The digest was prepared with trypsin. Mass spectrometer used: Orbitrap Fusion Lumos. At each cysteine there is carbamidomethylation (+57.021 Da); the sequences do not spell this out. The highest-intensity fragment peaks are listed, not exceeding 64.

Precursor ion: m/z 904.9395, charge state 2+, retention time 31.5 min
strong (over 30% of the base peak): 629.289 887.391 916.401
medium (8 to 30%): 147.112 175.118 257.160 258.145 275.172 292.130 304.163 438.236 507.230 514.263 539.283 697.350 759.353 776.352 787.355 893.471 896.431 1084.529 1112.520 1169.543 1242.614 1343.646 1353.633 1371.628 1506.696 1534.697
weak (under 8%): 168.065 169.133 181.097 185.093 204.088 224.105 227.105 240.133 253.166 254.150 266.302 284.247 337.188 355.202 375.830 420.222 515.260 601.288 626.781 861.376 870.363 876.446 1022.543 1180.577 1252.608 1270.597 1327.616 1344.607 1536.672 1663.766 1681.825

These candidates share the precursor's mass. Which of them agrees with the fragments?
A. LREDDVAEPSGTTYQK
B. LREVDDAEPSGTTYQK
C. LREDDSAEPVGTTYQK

C; LREDDSAEPVGTTYQK. Ion types: b and y; matched: 13 for A, 10 for B and 17 for C.

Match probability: 0.99
Peak assignments: 147.112 is y1; 253.166 is b2-NH3; 254.150 is internal-PVG; 257.160 is y2-H2O; 258.145 is y2-NH3; 275.172 is y2; 292.130 is internal-YQ; 420.222 is y3-H2O; 438.236 is y3; 507.230 is b9^2; 514.263 is b4; 539.283 is y4; 629.289 is b5; 697.350 is y6; 787.355 is b7; 876.446 is y8-NH3; 893.471 is y8; 896.431 is p-NH3^2; 916.401 is b8; 1084.529 is a10; 1112.520 is b10; 1169.543 is b11; 1180.577 is y11; 1270.597 is b12; 1343.646 is a13; 1353.633 is b13-H2O; 1371.628 is b13; 1534.697 is b14